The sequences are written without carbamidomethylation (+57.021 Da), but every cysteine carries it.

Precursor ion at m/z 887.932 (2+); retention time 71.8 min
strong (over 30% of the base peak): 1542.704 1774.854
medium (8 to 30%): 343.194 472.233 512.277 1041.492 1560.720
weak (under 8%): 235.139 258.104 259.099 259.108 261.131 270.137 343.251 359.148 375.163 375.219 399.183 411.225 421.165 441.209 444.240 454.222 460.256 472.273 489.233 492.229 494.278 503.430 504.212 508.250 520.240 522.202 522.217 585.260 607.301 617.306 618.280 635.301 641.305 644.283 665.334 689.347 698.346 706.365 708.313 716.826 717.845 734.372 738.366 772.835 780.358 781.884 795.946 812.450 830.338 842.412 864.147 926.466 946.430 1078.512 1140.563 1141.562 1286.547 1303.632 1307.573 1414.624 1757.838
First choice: TIQEYVDDIWHLDK (very strong, 99%)
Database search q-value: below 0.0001 | Observed mass: 1773.849 Da | Residues the ladder does not order: T1-I2, D8-I9, L12-K14
Annotation: [(258.10, "internal QE"), (343.19, "b(3)"), (375.22, "y(3)"), (421.17, "internal QEY"), (444.24, "a(4)"), (454.22, "b(4)-H2O"), (472.23, "b(4)"), (494.28, "y(4)-H2O"), (512.28, "y(4)"), (607.30, "a(5)"), (618.28, "b(5)-NH3"), (635.30, "b(5)"), (698.35, "y(5)"), (708.31, "y(11)-NH3²⁺"), (716.83, "y(11)²⁺"), (734.37, "b(6)"), (926.47, "y(7)"), (1041.49, "y(8)"), (1140.56, "y(9)"), (1141.56, "y(9) isotope"), (1303.63, "y(10)"), (1542.70, "y(12)-H2O"), (1560.72, "y(12)"), (1774.85, "p")]

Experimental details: Protease: trypsin.